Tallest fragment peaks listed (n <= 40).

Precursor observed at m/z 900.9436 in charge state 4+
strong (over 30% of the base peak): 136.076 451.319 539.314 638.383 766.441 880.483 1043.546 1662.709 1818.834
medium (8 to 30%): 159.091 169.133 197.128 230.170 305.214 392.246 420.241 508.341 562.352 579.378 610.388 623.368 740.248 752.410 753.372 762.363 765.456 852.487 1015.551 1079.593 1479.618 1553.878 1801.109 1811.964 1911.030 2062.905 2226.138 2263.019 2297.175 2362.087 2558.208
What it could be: {"(+304.21)-SFVQNYPVVSIEDPFDQDDWGAWQK(+304.21) plus a sodium ion in place of a proton (+21.982 Da), site not determined": "90%"}
Source protein: Alpha-enolase (Eno1, P17182); Location: 282-306; Taxon: Mus musculus; Measured neutral mass: 3599.745 Da
Identified fragments: {"136.08": "immonium Y", "159.09": "immonium W", "169.13": "internal PV-CO", "197.13": "internal PV", "305.21": "tag ion", "392.25": "b1", "451.32": "y1", "539.31": "b2", "562.35": "y2-NH3", "579.38": "y2", "610.39": "a3", "638.38": "b3", "740.25": "internal PFDQDD(+21.98)", "765.46": "y3", "766.44": "b4", "852.49": "a5", "880.48": "b5", "1015.55": "a6", "1043.55": "b6", "1079.59": "y6", "1818.83": "y12", "2062.91": "y14", "2263.02": "y16", "2362.09": "y17", "2558.21": "y19"}

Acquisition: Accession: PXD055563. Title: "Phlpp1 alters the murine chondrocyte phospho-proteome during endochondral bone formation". Organism(s): Mus musculus. Enzyme used for proteolysis: trypsin. Source instrument: Orbitrap Fusion Lumos.